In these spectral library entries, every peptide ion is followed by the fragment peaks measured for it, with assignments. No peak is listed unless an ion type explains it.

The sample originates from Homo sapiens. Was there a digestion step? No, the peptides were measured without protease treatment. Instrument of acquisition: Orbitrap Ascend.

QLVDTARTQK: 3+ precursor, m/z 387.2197
704.404 = 100 y6
819.435 = 90 y7
918.500 = 53 y8
129.102 = 27 y1-H2O
130.087 = 16 y1-NH3
603.360 = 14 y5
438.236 = 14 b4-H2O
586.332 = 11 y5-NH3
224.139 = 11 b2-H2O
507.777 = 10 y9-NH3++
401.214 = 10 y7-H2O++
323.209 = 9 b3-H2O
147.113 = 8 y1
532.322 = 7 y4
687.376 = 7 y6-NH3
516.293 = 7 y9++
Estimated confidence: secure